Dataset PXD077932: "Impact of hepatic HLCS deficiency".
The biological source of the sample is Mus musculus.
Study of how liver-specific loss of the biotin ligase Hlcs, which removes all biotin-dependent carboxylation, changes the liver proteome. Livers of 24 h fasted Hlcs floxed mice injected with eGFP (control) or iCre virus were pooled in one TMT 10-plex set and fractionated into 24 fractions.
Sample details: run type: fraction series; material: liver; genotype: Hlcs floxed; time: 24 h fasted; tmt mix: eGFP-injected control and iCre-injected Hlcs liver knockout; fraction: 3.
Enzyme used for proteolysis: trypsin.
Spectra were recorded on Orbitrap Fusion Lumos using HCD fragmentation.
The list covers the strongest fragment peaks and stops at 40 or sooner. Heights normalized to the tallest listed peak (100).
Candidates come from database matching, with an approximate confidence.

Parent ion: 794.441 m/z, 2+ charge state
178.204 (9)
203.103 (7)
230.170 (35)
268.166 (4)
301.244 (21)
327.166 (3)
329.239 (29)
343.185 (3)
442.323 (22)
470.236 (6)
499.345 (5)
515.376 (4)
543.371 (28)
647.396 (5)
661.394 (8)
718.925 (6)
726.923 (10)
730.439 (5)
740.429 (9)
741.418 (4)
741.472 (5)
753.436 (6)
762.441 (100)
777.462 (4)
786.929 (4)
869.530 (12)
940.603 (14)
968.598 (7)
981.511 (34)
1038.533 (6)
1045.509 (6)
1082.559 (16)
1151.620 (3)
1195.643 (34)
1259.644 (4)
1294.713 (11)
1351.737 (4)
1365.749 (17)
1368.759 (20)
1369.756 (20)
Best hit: [TMT6plex]-VLTPTQVM[Oxidation]NRPS
How sure: 99%
Chemical formula: C65[13C]4H119N18[15N]O21S
Calculated monoisotopic mass: 1586.8653 Da
Bonds covered: 7 of 11
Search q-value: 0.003
Protein: Phosphatidylethanolamine-binding protein 1 (Pebp1, P70296)
Order taken from the database: P4-T5, M8-R10, P11-S12
Interpreted peaks: 203.103 y2, 1045.509 y9, 1259.644 y11, 329.239 b1, 442.323 b2, 543.371 b3, 741.472 b5, 869.530 b6, 968.598 b7, 981.511 y9-CH4SO, 1082.559 y10-CH4SO, 1195.643 y11-CH4SO, 1368.759 b10-NH3, 301.244 a1, 515.376 a3, 940.603 a7, 762.441 precursor-CH4SO++, 327.166 PTQ internal, 230.170 intact tag, 1369.756 b10-NH3 iso1